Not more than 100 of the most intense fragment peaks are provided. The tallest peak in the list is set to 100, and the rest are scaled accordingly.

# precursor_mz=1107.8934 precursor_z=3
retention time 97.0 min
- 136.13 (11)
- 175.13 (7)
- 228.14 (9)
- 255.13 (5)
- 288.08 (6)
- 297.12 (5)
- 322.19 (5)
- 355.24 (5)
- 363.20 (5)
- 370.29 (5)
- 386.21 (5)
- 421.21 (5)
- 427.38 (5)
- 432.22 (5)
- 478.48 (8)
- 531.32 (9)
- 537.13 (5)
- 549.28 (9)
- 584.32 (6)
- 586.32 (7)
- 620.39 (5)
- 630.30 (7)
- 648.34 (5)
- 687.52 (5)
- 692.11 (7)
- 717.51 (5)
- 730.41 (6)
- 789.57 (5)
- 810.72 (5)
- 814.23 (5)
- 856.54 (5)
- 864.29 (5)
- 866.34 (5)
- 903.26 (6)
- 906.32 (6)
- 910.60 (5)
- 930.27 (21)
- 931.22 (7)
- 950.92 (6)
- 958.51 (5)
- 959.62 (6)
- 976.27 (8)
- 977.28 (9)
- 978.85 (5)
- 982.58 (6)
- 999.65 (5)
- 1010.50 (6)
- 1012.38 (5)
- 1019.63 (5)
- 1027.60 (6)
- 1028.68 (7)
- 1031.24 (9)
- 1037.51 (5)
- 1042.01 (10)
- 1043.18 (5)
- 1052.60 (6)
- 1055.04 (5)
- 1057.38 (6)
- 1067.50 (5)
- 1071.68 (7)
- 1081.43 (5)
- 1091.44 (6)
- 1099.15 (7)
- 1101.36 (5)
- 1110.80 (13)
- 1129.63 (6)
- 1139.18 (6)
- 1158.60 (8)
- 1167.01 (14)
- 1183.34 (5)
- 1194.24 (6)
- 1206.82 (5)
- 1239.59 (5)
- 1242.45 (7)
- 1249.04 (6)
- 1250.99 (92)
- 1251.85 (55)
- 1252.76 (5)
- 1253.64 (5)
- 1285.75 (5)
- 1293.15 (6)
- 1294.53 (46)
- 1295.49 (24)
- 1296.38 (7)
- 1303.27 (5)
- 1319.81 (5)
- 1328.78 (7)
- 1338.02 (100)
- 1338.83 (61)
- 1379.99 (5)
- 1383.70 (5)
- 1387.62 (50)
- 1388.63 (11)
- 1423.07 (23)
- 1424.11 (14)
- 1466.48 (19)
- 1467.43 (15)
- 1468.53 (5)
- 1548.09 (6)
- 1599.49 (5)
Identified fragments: y1 (175.13) | y2 (288.08) | y7 (810.72) | y16++ (930.27) | y18++ (1031.24) | y21++ (1167.01) | y23++ (1250.99) | y24++ (1294.53) | y25++ (1338.02) | y26++ (1387.62) | y27++ (1423.07) | y28++ (1466.48) | b3 (228.14) | b6 (549.28) | b7 (648.34) | b6-H2O (531.32) | b7-H2O (630.30) | imm(Y) (136.13)
Match: GGLYSAVSSPALSASDFAEELSENEARPVVLR
How sure: 0.99
Precursor mass error: +1.8 ppm; Cleavages seen: 13 of 31; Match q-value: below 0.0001; Source protein: Tyrosine kinase-like (TKL) protein (TGME49_301270, A0A125YK18); Observed mass: 3320.658 Da

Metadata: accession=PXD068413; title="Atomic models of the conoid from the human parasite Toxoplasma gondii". Biological source: Toxoplasma gondii. The protease here was trypsin. The measurements were made on Orbitrap Eclipse. Expect fragment mass errors of up to 0.5 m/z.